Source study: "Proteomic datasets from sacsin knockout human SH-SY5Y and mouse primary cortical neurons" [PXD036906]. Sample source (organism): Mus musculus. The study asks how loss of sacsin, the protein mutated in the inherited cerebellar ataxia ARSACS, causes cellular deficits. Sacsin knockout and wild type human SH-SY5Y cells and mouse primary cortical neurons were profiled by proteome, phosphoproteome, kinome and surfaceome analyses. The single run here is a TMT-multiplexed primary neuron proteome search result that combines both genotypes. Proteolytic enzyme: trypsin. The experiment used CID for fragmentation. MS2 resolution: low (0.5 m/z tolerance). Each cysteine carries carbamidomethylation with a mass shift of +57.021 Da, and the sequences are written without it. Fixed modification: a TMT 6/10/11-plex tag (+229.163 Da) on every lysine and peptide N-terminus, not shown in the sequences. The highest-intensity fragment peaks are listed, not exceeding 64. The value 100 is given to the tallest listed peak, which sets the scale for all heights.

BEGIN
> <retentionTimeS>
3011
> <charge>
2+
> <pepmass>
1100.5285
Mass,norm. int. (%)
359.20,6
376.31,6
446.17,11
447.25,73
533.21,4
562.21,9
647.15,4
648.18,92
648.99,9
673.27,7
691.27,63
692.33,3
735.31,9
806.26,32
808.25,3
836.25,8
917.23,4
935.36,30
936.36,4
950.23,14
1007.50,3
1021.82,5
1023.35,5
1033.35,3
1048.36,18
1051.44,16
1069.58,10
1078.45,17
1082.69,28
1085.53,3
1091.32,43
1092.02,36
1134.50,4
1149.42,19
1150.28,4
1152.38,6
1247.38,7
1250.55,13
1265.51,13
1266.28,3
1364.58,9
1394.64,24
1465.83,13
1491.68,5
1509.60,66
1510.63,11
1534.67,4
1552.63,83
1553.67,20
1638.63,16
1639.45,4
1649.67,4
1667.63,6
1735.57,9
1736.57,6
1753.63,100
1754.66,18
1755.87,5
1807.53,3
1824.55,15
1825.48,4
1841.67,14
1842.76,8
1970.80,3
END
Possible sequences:
- ESSDSTNTTIEDEDAK | 0.99
PTMs: only the fixed ones | Formula: C83[13C]8H148N20[15N]2O40 | Calculated monoisotopic mass: 2199.0432 Da | Precursor mass error: -0.4 ppm | Share of listed intensity explained: 87% | Bond coverage: 15 of 15 | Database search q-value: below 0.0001 | Species: Mus musculus | Observed mass: 2199.042 Da | Residues whose order the peaks leave open: none
Fragment assignments: 376.31 (y1 +K) | 447.25 (y2 +A) | 562.21 (y3 +D) | 691.27 (y4 +E) | 806.26 (y5 +D) | 935.36 (y6 +E) | 1048.36 (y7 +I) | 1149.42 (y8 +T) | 1250.55 (y9 +T) | 1364.58 (y10 +N) | 1552.63 (y12 +ST) | 1667.63 (y13 +D) | 1754.66 (y14 +S) | 1841.67 (y15 +S) | 446.17 (b2 +ES) | 533.21 (b3 +S) | 648.18 (b4 +D) | 735.31 (b5 +S) | 836.25 (b6 +T) | 950.23 (b7 +N) | 1051.44 (b8 +T) | 1152.38 (b9 +T) | 1265.51 (b10 +I) | 1394.64 (b11 +E) | 1509.60 (b12 +D) | 1638.63 (b13 +E) | 1753.63 (b14 +D) | 1824.55 (b15 +A) | 673.27 (y4-18) | 917.23 (y6-18) | 1534.67 (y12-18) | 1649.67 (y13-18) | 1033.35 (b8-18) | 1134.50 (b9-18) | 1247.38 (b10-18) | 1491.68 (b12-18) | 1735.57 (b14-18) | 1807.53 (b15-17) | 808.25 (a6) | 1023.35 (a8) | 1091.32 (precursor-18^2+) | 648.99 (b4 isotope) | 692.33 (y4 isotope) | 936.36 (y6 isotope) | 1150.28 (y8 isotope) | 1510.63 (b12 isotope) | 1553.67 (y12 isotope) | 1639.45 (b13 isotope) | 1825.48 (b15 isotope) | 1842.76 (y15 isotope)